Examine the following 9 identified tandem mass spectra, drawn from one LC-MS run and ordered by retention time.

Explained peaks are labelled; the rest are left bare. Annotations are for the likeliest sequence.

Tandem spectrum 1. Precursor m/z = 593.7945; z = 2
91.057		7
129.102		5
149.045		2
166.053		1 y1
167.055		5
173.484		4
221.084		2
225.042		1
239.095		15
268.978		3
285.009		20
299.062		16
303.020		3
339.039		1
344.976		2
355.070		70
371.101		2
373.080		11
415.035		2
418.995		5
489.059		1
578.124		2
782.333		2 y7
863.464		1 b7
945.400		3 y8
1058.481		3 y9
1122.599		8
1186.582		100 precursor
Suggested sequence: KLYSQDKTGM[+15.9949]
Est. probability: 0.90

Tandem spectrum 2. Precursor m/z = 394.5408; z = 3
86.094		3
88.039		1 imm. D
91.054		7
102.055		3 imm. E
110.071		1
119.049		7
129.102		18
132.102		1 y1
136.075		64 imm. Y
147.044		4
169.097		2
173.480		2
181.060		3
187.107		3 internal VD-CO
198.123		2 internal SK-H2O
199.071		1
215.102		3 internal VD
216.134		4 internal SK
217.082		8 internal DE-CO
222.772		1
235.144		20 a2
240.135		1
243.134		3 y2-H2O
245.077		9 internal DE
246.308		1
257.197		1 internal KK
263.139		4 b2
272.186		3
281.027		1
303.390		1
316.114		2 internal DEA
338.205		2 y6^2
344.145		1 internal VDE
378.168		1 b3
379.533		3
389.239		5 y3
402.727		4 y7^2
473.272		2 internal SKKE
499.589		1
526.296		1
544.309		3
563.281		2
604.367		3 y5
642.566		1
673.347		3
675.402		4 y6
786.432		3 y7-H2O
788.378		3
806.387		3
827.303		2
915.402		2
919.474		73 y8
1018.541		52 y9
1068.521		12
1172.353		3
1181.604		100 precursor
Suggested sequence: YVDEASKKEI
Est. probability: 0.99

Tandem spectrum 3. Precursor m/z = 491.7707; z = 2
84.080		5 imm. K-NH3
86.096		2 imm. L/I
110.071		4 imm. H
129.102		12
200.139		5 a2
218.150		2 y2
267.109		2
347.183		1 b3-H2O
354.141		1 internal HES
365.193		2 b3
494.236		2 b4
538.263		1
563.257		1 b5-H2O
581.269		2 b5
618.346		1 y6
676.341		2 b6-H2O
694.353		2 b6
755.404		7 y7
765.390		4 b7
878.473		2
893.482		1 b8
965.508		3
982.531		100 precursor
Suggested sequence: NLHESIAKA
Est. probability: 0.99

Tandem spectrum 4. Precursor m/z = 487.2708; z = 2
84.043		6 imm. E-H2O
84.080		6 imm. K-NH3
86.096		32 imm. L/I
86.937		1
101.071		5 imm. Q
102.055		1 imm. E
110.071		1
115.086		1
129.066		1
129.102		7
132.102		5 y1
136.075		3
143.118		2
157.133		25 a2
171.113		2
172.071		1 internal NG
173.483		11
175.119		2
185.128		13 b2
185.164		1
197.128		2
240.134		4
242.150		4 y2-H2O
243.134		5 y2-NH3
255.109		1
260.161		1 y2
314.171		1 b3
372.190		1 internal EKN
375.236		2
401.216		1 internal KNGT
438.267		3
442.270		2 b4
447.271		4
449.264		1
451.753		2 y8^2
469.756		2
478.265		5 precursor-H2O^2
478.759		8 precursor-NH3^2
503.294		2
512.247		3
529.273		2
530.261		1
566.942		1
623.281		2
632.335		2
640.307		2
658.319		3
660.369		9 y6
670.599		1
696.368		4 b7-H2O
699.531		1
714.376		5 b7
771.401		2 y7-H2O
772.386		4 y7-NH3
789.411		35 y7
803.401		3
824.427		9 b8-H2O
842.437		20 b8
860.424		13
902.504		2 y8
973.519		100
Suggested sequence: ALEKNGTQL
Est. probability: 0.99

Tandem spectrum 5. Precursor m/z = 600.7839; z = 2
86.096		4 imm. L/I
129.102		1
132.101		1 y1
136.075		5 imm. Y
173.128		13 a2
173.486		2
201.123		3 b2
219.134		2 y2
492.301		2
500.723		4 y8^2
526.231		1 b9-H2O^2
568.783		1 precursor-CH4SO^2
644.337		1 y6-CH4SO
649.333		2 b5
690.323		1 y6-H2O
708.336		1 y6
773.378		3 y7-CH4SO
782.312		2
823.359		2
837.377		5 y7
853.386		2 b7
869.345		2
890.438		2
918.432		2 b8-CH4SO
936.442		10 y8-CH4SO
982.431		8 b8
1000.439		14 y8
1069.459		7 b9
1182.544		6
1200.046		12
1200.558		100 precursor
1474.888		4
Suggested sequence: SLYERGM[+15.9949]ESL
Est. probability: 0.99

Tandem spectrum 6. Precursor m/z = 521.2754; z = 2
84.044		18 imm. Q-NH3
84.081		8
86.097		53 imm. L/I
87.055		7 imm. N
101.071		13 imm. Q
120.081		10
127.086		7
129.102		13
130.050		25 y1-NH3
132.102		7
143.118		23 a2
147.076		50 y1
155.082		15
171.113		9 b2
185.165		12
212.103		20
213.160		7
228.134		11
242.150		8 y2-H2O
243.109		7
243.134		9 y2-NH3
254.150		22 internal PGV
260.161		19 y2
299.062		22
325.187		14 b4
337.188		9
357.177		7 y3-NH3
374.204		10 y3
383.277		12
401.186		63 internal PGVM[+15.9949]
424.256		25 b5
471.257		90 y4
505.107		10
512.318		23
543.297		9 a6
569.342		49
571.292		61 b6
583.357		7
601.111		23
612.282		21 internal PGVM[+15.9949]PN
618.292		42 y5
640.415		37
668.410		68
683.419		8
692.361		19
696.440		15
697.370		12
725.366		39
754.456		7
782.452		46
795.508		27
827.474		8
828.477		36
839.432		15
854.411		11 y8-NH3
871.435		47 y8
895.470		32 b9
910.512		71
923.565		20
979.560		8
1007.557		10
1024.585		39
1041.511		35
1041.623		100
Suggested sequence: GLPGVM[+15.9949]PNIQ
Est. probability: 0.99
Likely also present: RLLEGVNQL, 2+, precursor 521.31. Ions: 132.102 = y1, 383.277 = b3, 512.318 = b4, 569.342 = b5, 668.410 = b6, 782.452 = b7, 910.512 = b8

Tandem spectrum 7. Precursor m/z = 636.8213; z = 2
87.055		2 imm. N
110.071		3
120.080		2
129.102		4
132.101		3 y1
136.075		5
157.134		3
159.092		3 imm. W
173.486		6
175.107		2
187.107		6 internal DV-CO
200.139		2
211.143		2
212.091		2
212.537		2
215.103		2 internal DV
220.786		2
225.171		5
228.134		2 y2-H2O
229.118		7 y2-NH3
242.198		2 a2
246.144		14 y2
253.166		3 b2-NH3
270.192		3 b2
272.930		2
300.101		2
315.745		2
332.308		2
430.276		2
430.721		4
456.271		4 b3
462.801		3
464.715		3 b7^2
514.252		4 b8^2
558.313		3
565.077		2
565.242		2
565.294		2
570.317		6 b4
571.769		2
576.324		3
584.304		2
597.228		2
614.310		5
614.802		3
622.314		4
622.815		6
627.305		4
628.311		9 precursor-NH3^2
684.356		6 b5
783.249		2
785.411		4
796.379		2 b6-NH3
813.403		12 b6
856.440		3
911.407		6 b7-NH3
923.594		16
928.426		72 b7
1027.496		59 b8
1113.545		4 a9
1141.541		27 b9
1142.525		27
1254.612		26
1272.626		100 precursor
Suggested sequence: RIWNNEDVNL
Est. probability: 0.99

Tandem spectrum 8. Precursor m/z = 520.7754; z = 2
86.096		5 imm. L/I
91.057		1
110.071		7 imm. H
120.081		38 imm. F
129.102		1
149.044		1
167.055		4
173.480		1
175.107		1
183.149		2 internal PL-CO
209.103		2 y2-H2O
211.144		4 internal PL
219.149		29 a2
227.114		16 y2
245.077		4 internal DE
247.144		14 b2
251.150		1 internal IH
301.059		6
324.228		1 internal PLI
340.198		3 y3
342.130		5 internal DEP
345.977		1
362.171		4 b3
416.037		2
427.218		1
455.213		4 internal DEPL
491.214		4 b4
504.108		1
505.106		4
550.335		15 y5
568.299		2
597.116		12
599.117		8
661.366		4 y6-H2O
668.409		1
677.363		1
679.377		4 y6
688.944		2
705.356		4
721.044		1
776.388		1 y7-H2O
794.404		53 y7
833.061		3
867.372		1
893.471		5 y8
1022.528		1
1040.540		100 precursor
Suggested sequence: FVDEPLIHA
Est. probability: 0.99

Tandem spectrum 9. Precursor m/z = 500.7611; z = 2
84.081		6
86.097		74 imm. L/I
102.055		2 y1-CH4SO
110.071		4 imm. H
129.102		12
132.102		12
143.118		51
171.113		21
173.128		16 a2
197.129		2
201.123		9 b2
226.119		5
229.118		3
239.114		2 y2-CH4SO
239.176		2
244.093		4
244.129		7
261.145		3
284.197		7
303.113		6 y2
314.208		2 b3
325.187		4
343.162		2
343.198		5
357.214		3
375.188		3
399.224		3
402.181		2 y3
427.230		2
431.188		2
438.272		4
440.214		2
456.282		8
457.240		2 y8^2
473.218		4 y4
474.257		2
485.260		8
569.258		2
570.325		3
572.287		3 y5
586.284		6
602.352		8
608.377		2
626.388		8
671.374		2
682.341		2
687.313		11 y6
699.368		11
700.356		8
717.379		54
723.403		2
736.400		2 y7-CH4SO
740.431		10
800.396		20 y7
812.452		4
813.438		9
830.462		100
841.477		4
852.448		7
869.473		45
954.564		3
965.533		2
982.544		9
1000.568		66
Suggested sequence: SLLDVAVHM[+15.9949]
Est. probability: 0.98
Likely also present: GLIDKVNEL, 2+, precursor 500.79. Ions: 132.102 = y1, 171.113 = b2, 261.145 = y2, 284.197 = b3, 375.188 = y3, 399.224 = b4, 474.257 = y4, 602.352 = y5, 626.388 = b6, 717.379 = y6, 740.431 = b7, 830.462 = y7, 869.473 = b8

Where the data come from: The sample was taken from Homo sapiens. Recorded for this sample: run type: fraction series; strain: SK-N-MC expressing HLA-A*02:01; material: cells; health: Ewing sarcoma; treatment: untreated; extract: HLA class I peptides (bb7.2 immunoprecipitation); fraction: 1. Enzyme: none (no digestion step). MS/MS acquired on Orbitrap Fusion.